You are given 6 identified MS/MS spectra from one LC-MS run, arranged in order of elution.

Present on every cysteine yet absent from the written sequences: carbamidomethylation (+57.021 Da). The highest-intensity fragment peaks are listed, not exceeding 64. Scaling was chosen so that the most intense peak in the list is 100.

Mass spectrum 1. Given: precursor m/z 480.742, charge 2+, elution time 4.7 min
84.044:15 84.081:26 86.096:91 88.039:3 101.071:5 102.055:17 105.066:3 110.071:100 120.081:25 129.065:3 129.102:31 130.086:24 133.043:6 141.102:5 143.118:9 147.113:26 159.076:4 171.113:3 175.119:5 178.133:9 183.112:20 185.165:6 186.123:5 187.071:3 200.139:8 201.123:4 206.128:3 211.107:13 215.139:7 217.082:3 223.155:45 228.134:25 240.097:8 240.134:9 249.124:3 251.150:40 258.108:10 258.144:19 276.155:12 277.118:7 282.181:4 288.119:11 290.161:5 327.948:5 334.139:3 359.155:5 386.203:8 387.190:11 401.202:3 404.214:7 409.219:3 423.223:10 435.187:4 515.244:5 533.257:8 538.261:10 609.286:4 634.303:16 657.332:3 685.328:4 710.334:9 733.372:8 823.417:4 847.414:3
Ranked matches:
1. HLTGEFEK: secure
Elemental formula: C43H65N11O14
Calculated mass: 959.4712 Da
Intensity explained: 69%
Bond coverage: 7 of 7
Species: Homo sapiens
Annotation: {"110.07": "imm(H)", "86.10": "imm(L/I)", "223.16": "a2", "251.15": "b2", "129.10": "y1-H2O", "147.11": "y1", "84.08": "imm(K-NH3)", "120.08": "imm(F)", "130.09": "y1-NH3", "258.14": "y2-H2O", "102.06": "imm(E)", "84.04": "imm(E-H2O)", "276.16": "y2", "288.12": "internal TGE", "538.26": "b5", "423.22": "y3", "710.33": "y6", "277.12": "internal EF", "215.14": "internal LT", "159.08": "internal TG", "823.42": "y7", "435.19": "internal TGEF", "685.33": "b6", "609.29": "y5", "657.33": "a6", "187.07": "internal GE", "249.12": "internal EF-CO", "409.22": "b4", "334.14": "internal GEF", "401.20": "internal LTGE"}

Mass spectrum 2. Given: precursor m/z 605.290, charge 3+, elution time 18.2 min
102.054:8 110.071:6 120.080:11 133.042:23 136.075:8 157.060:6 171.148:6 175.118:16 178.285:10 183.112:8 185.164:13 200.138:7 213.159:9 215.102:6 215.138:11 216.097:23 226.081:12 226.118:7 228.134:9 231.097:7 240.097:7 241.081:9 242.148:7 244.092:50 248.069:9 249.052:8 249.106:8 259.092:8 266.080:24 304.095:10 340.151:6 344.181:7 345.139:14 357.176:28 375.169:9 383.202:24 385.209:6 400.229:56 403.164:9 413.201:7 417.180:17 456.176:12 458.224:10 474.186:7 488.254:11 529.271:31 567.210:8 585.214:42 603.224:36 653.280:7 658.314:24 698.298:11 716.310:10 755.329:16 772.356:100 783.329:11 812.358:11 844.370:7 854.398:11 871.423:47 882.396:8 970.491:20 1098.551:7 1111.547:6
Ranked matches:
1. EETNEIQVVNEEPQR: secure
Elemental formula: C74H120N22O31
Calculated mass: 1812.8490 Da
Intensity explained: 69%
Bond coverage: 11 of 14
Species: Homo sapiens
Annotation: {"772.36": "y6", "400.23": "y3", "244.09": "internal NE", "871.42": "y7", "585.21": "b5-H2O", "603.22": "b5", "529.27": "y4", "357.18": "internal NEI", "383.20": "y3-NH3", "658.31": "y5", "216.10": "internal TN", "970.49": "y8", "175.12": "y1", "755.33": "y6-NH3", "345.14": "internal ETN", "456.18": "b4-H2O", "226.08": "internal NE-H2O", "854.40": "y7-NH3", "698.30": "b6-H2O", "458.22": "internal TNEI", "716.31": "b6", "241.08": "b2-H2O", "228.13": "internal QV", "259.09": "b2", "102.05": "a1", "226.12": "internal PQ", "844.37": "b7", "474.19": "b4", "1098.55": "y9", "231.10": "a2", "242.15": "internal IQ", "200.14": "internal QV-CO"}

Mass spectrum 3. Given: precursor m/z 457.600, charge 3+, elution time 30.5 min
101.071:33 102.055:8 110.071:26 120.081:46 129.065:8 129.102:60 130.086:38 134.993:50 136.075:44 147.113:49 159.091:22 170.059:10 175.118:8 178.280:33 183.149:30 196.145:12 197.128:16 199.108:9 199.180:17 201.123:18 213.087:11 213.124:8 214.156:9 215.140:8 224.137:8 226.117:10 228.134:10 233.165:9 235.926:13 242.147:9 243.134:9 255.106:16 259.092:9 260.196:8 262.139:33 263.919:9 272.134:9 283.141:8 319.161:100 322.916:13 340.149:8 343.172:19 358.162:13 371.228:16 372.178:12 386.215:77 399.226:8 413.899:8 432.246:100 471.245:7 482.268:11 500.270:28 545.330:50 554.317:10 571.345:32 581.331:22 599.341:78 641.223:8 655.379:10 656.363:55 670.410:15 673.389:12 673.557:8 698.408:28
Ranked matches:
1. KLEEVVQILGDK: secure
Elemental formula: C61H107N15O20
Calculated mass: 1369.7817 Da
Intensity explained: 57%
Bond coverage: 9 of 11
Species: Homo sapiens
Annotation: {"432.25": "y4", "319.16": "y3", "599.34": "b5", "129.10": "y1-H2O", "656.36": "y6-NH3", "545.33": "y5", "147.11": "y1", "130.09": "y1-NH3", "262.14": "y2", "101.07": "imm(Q)", "571.35": "a5", "500.27": "b4", "698.41": "b6", "581.33": "b5-H2O", "371.23": "b3", "670.41": "a6", "358.16": "internal EEV", "372.18": "internal LEE", "673.39": "y6", "655.38": "y6-H2O", "228.13": "internal VQ", "259.09": "internal EE", "243.13": "internal LE", "215.14": "internal LE-CO", "340.15": "internal EEV-H2O", "399.23": "internal ILGD", "102.06": "imm(E)", "471.25": "internal LEEV"}

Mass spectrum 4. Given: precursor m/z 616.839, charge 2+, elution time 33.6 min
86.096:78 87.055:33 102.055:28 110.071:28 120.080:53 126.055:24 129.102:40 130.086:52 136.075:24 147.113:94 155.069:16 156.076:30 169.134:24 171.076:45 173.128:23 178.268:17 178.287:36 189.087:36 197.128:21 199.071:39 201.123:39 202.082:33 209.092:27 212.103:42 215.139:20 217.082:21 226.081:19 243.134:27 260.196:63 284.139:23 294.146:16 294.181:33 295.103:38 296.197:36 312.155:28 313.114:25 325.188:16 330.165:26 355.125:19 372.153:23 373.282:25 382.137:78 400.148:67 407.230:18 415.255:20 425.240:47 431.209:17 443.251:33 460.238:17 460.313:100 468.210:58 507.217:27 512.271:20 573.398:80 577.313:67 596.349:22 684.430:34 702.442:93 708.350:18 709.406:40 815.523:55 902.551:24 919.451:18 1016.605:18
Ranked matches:
1. ESNSLEISLIK: secure
Elemental formula: C53H93N13O20
Calculated mass: 1231.6660 Da
Intensity explained: 53%
Bond coverage: 9 of 10
Species: Homo sapiens
Annotation: {"460.31": "y4", "147.11": "y1", "702.44": "y6", "573.40": "y5", "86.10": "imm(L/I)", "400.15": "b4-H2O", "260.20": "y2", "815.52": "y7", "130.09": "y1-NH3", "129.10": "y1-H2O", "201.12": "internal SL", "199.07": "b2-H2O", "189.09": "a2", "684.43": "y6-H2O", "202.08": "internal SN", "87.06": "imm(N)", "443.25": "internal SLEI", "312.16": "internal SLE-H2O", "102.06": "a1", "243.13": "internal LE", "330.17": "internal SLE", "373.28": "y3", "313.11": "b3-H2O", "902.55": "y8", "173.13": "internal SL-CO", "217.08": "b2", "215.14": "internal LE-CO", "1016.61": "y9"}

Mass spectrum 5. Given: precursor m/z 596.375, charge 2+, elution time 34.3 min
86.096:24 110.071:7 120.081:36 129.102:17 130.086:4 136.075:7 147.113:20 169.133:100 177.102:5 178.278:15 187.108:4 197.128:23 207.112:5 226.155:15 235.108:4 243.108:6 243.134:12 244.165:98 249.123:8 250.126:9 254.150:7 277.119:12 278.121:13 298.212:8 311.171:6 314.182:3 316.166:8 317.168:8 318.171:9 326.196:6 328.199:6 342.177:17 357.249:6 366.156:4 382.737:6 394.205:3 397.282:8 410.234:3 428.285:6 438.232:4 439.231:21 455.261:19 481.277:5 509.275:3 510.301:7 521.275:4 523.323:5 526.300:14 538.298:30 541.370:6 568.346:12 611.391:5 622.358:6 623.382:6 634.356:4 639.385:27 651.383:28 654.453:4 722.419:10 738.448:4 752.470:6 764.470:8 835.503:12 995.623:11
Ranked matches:
1. VPKGPEVKLPK: probable
Elemental formula: C56H98N14O14
Calculated mass: 1190.7387 Da
Intensity explained: 41%
Bond coverage: 4 of 10
Species: Homo sapiens
Annotation: {"169.13": "a2", "244.17": "y2", "86.10": "imm(L/I)", "197.13": "b2", "147.11": "y1", "129.10": "y1-H2O", "226.16": "y2-H2O", "835.50": "b8", "995.62": "y9", "357.25": "y3", "523.32": "b10(2+)", "130.09": "y1-NH3", "509.28": "internal PKGPE"}

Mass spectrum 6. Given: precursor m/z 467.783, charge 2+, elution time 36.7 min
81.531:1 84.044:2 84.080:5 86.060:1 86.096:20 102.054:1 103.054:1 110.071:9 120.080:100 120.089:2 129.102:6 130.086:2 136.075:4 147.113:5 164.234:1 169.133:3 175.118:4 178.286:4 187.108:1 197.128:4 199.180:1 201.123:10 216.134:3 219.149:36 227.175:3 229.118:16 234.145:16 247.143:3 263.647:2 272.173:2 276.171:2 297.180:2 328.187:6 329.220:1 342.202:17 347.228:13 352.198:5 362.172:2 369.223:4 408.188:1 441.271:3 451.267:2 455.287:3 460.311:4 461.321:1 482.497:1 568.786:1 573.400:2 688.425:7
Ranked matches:
1. DVFILLSK: secure
Elemental formula: C45H75N9O12
Calculated mass: 933.5535 Da
Intensity explained: 68%
Bond coverage: 5 of 7
Species: Homo sapiens
Annotation: {"120.08": "imm(F)", "219.15": "internal VF-CO", "86.10": "imm(L/I)", "234.15": "y2", "347.23": "y3", "201.12": "internal LS", "129.10": "y1-H2O", "147.11": "y1", "84.08": "imm(K-NH3)", "460.31": "y4", "247.14": "internal VF", "216.13": "y2-H2O", "227.18": "internal IL", "362.17": "b3", "130.09": "y1-NH3", "573.40": "y5", "199.18": "internal IL-CO", "329.22": "y3-H2O", "187.11": "a2"}

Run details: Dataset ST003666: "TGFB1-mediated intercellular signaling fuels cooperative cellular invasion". In terms of species, the sample is from Homo sapiens. Sample details: material: conditioned medium; strain: follower subpopulation. Protease: trypsin. Instrument: Thermo Orbitrap Fusion Lumos Tribrid (fragmentation by HCD).